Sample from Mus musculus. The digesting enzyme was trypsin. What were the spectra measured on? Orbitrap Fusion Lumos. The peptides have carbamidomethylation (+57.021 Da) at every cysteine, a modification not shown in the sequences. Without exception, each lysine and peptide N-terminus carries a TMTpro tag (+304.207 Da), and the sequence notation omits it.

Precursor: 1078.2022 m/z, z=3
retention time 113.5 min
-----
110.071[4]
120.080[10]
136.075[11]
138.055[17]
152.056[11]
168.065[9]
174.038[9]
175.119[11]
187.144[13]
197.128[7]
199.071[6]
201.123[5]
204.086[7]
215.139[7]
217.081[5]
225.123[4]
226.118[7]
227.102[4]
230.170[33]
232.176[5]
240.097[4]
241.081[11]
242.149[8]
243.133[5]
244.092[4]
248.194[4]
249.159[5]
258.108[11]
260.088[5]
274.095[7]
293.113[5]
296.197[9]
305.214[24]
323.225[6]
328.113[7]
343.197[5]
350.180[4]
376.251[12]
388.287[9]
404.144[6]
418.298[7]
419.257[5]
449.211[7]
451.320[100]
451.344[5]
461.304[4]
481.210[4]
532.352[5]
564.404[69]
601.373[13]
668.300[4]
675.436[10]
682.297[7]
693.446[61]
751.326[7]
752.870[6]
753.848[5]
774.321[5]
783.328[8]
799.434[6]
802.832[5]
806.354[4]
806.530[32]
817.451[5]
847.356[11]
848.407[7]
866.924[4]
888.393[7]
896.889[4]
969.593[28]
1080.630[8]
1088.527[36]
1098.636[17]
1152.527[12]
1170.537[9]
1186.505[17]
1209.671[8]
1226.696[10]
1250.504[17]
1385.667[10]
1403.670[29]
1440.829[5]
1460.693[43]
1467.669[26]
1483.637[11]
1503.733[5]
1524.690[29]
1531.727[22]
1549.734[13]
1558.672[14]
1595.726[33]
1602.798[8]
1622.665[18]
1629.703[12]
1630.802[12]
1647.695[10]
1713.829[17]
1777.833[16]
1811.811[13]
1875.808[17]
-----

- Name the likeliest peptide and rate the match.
  ARS[+79.9663]M[+15.9949]DSSDLSDGAVTLQEYLELK 90%

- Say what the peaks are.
  y1 at 451.320, y2 at 564.404, y3 at 693.446, y4 at 806.530, y5 at 969.593, y6 at 1098.636, y7 at 1226.696, y9 at 1440.829, b1 at 376.251, b2 at 532.352, b3++ at 350.180, b5++ at 481.210, b8 at 1250.504, b9++ at 682.297, b11++ at 783.328, b12 at 1622.665, b13++ at 847.356, b14++ at 896.889, y3-H2O at 675.436, y6-H2O at 1080.630, y7-NH3 at 1209.671, b3-H3PO4 at 601.373, b8-H3PO4 at 1152.527, b8-CH4SO at 1186.505, b11-H3PO4 at 1467.669, b11-H2O++ at 774.321, b12-H3PO4 at 1524.690, b12-CH4SO at 1558.672, b12-H2O++ at 802.832, b13-H3PO4 at 1595.726, b13-CH4SO at 1629.703, b15-H2O at 1875.808, internal TL-CO at 187.144, internal TL-H2O at 197.128, internal LS at 201.123, internal TL at 215.139, internal LE-H2O at 225.123, internal QE-H2O at 240.097, internal LQ at 242.149, internal LE at 243.133, internal DGA at 244.092, internal QE at 258.108, internal SDG at 260.088, internal EY at 293.113, internal TLQ at 343.197, immonium Y at 136.075, cleaved tag at 305.214

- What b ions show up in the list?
  b1, b2, b3, b5, b8, b9, b11, b12, b13 and b14.